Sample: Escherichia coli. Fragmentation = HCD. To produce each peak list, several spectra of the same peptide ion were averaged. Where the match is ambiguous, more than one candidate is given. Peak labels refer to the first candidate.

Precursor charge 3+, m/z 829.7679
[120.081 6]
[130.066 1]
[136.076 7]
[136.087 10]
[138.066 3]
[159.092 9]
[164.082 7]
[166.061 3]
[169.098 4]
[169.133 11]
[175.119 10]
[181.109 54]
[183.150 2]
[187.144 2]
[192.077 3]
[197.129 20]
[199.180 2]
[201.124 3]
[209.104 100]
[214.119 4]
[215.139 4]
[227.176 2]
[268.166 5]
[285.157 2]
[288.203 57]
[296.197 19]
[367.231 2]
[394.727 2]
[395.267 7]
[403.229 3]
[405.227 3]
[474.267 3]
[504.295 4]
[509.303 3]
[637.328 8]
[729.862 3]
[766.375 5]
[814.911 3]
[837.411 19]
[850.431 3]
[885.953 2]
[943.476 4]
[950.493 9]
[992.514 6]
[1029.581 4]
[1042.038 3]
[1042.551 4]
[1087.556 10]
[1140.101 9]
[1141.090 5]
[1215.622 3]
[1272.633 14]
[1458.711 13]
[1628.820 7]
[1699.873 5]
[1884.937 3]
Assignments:
y1 175.12
y2 288.20
y3 403.23
y4 474.27
y5 637.33
y6 766.38
y7 837.41
y8 950.49
y9 1087.56
y11 1272.63
y12 1458.71
y12++ 729.86
y14 1628.82
y14++ 814.91
y15 1699.87
y15++ 850.43
y16++ 885.95
y17 1884.94
y18++ 992.51
y19++ 1042.04
y21++ 1140.10
b2 209.10
b4 405.23
b5 504.30
b8++ 394.73
b11 1029.58
a2 181.11
int AP 169.10
int PV-CO 169.13
int PV 197.13
int VN 214.12
int APV 268.17
int VNA 285.16
int PVV 296.20
int APVV 367.23
int PVVV 395.27
int PVVVN 509.30
Y immonium 136.08
W immonium 159.09
y19++ isotope 1042.55
Leading candidate: HAPVVVNAAGIWGQHIAEYADLR
Confidence in the match: 0.99
Competing matches: none found
Theoretical neutral mass: 2486.2819 Da | Intensity explained: 88% | Cleavages seen: 18 of 22 | Protein: Anaerobic glycerol-3-phosphate dehydrogenase subunit A (glpA, P0A9C0) | Position in protein: 201-223 | Organism: Escherichia coli